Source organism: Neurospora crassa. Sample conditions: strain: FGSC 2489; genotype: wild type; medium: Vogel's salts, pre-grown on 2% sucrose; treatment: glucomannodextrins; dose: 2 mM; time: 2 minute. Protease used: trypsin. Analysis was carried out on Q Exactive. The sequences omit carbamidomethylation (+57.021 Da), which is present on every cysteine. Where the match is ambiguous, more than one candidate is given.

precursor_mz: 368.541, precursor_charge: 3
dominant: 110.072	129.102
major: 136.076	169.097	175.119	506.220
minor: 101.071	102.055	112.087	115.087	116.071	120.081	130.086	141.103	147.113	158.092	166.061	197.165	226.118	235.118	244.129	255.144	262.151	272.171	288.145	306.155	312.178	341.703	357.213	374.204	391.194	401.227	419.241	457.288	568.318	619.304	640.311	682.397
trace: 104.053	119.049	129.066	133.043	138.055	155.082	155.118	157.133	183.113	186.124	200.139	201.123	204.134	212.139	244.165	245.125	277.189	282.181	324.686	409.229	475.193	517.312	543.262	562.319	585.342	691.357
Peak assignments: 175.119 (y1 +R), 262.151 (y2 +S), 391.194 (y3 +E), 506.220 (y4 +D), 619.304 (y5 +I), 374.204 (y6^2+ +K), 288.145 (y7^3+ +D), 357.213 (b3 +KLD), 158.092 (y1-NH3), 245.125 (y2-NH3), 102.055 (imm(E)), 112.087 (imm(R-NH3))
Sequence: KLDKIDESR
Probability correct: 98%
Share of listed intensity explained: 25%
Bond coverage: 7 of 8
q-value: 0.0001
Source protein: Uncharacterized protein (NCU08959, Q7S797)
Protein positions: 301-309
Measured neutral mass: 1102.601 Da
Residues whose order the peaks leave open: K1-L2